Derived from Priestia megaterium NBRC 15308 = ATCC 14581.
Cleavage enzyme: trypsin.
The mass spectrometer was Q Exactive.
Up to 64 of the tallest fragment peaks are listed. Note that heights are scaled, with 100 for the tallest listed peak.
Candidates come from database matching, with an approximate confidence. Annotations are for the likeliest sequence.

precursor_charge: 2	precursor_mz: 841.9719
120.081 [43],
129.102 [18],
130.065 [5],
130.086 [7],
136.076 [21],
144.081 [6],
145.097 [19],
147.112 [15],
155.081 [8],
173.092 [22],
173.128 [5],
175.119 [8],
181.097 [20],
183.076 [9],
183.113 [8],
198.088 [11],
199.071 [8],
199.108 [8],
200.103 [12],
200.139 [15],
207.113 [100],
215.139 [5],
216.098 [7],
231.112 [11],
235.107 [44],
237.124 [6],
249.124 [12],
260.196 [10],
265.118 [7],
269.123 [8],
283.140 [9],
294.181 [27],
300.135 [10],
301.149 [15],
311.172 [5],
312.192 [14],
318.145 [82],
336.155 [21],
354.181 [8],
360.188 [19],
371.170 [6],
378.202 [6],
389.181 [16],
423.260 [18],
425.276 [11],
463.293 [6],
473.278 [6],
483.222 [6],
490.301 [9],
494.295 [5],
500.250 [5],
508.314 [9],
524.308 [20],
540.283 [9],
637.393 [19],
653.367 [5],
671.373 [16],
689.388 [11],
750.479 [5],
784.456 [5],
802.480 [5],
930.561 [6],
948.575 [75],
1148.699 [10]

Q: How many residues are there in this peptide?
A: It contains 15 residues.

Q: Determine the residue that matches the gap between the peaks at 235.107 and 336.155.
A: Spacing 101.048 -> threonine (T), residue mass 101.048.

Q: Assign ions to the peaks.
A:
120.081 → imm(F)
129.102 → y1-H2O
130.086 → y1-NH3
136.076 → imm(Y)
145.097 → internal TA-CO
147.112 → y1
155.081 → internal TA-H2O
173.092 → internal TA
181.097 → internal PT-H2O
198.088 → internal QS-H2O
199.108 → internal PT
200.103 → internal AQ
207.113 → a2
215.139 → internal TI
216.098 → internal QS
231.112 → internal FT-H2O
235.107 → b2
237.124 → internal TY-CO
249.124 → internal FT
260.196 → y2
265.118 → internal TY
283.140 → internal TAQ-H2O
294.181 → internal LPT-H2O
301.149 → internal TAQ
312.192 → internal LPT
318.145 → b3-H2O
336.155 → b3
378.202 → internal LTY
389.181 → b4-H2O
423.260 → y3
425.276 → internal LPTI
524.308 → y4
637.393 → y5
689.388 → internal PTILTY
750.479 → y6
930.561 → y8-H2O
948.575 → y8
1148.699 → y10

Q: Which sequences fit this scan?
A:
1. SFTAQSLPTILTYLK, 99%